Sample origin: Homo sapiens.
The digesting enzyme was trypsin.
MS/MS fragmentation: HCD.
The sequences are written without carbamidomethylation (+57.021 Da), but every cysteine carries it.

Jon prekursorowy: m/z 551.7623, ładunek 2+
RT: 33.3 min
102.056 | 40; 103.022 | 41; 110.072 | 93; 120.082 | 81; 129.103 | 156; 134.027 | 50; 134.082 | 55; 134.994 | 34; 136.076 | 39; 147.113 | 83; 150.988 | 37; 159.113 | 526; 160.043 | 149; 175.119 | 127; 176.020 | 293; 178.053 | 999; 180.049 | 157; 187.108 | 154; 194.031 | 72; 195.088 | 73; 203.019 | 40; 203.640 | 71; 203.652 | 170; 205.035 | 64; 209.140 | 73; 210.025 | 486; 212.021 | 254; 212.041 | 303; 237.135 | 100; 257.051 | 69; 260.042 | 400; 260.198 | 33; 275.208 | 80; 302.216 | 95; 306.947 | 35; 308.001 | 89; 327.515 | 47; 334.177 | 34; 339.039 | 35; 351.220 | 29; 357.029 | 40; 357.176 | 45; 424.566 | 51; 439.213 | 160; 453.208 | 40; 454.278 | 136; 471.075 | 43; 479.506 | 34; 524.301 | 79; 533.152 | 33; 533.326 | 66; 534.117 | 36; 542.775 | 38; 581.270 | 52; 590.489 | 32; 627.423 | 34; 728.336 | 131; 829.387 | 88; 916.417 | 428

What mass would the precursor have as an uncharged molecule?
1101.510 Da, which is the difference m/z − 1.00728 multiplied by 2.

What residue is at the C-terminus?
That is arginine (R).

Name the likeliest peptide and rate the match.
SVSTFQYDR - near certain, 99%

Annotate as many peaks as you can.
- a(2), 159.11
- y(7), 916.42
- b(2), 187.11
- y(5), 728.34
- y(1), 175.12
- y(6), 829.39
- immonium F, 120.08
- y(4), 581.27
- b(4)-H2O, 357.18
- y(3), 453.21
- immonium Y, 136.08

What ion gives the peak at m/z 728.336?
The ion y(5) gives the peak at m/z 728.336; it corresponds to the last 5 residues (FQYDR), charge 1+.